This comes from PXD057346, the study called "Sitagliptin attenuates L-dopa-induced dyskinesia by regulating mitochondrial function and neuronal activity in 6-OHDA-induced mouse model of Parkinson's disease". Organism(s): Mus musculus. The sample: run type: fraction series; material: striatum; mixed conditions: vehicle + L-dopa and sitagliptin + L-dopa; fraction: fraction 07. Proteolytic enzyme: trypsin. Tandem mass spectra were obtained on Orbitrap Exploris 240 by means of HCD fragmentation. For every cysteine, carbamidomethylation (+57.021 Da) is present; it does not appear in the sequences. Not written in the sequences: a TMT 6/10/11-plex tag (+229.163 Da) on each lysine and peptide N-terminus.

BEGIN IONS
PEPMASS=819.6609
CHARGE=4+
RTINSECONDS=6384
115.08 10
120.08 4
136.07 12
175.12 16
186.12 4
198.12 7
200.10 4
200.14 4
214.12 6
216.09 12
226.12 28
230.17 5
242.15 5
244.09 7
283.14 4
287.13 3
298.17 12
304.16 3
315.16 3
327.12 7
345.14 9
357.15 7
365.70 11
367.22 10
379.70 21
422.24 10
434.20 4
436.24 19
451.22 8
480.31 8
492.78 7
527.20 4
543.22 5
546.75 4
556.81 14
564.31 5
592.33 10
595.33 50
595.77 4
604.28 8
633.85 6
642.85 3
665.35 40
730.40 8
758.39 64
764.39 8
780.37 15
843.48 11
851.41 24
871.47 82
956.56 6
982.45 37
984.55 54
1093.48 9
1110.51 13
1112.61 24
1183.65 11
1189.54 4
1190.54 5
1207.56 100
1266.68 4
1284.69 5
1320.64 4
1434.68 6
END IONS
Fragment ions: 120.08: immonium F, 136.07: immonium Y, 175.12: y1, 186.12: int. NV-28, 200.10: int. QA, 214.12: int. NV, 216.09: int. TN, 226.12: y3^2+, 230.17: intact tag, 242.15: int. IQ, 244.09: int. NE, 287.13: y2-17, 298.17: b3^2+, 304.16: y2, 315.16: int. TNV, 327.12: int. TNE-18, 345.14: int. TNE, 357.15: int. PQM, 367.22: b1, 379.70: b4^2+, 434.20: y3-17, 436.24: b5^2+, 451.22: y3, 480.31: b2, 492.78: b6^2+, 543.22: int. PQMAD, 546.75: y9-18^2+, 556.81: b7^2+, 564.31: y4, 592.33: b8^2+, 595.33: b3, 595.77: y10-17^2+, 604.28: y10^2+, 633.85: b9-18^2+, 642.85: b9^2+, 665.35: y5, 730.40: a4, 758.39: b4, 764.39: b11^2+, 780.37: y6, 843.48: a5, 851.41: y7, 871.47: b5, 956.56: a6, 982.45: y8, 984.55: b6, 1093.48: y9-17, 1110.51: y9, 1112.61: b7, 1183.65: b8, 1189.54: y10-18, 1190.54: y10-17, 1207.56: y10, 1266.68: b9-18, 1284.69: b9, 1320.64: y11, 1434.68: y12
Top candidate: HLDYLIQATNETNVNIPQMADTLFER (confident)
Modified residues: only the fixed ones | Elemental formula: C141[13C]4H228N37[15N]O46S | Mass error: -10.7 ppm | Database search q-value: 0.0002 | From protein: Clathrin coat assembly protein AP180 (Snap91, Q61548) | Position in protein: 41-66 | Precursor neutral mass: 3274.614 Da | Order not shown by the fragments: N10-E11, T12-V14